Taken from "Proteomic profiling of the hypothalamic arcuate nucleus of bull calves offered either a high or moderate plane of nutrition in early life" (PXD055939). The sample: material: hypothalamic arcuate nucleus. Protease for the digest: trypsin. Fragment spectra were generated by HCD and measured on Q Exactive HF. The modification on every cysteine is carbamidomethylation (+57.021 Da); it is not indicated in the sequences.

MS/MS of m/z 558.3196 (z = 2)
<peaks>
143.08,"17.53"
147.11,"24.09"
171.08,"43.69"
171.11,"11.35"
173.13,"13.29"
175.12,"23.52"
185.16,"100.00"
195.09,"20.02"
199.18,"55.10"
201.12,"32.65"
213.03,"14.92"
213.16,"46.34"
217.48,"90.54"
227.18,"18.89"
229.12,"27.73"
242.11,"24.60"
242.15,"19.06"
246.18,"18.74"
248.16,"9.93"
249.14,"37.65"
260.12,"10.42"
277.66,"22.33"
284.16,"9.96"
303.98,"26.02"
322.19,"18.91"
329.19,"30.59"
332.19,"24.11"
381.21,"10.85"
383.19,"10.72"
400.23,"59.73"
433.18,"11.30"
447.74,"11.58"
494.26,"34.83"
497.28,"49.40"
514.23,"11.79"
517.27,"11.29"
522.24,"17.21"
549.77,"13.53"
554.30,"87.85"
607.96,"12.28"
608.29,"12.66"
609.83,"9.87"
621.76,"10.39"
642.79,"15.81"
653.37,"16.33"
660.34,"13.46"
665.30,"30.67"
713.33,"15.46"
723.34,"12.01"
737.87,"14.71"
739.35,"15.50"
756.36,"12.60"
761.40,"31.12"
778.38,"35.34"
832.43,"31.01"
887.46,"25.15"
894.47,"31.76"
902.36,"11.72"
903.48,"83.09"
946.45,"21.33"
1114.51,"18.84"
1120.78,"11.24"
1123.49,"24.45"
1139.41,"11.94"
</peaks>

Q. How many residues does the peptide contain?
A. 11 amino acid residues.

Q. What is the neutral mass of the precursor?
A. Result 1114.625 Da; calc: (m/z − 1.00728) × 2.

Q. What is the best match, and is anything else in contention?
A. LVAATGELDVK, 99%

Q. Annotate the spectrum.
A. 147.11 -> y1 | 246.18 -> y2 | 660.34 -> y6 | 761.40 -> y7 | 381.21 -> y7²⁺ | 832.43 -> y8 | 903.48 -> y9 | 213.16 -> b2 | 185.16 -> a2 | 242.15 -> int(VAA)

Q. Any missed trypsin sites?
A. No missed cleavages.

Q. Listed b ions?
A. b2.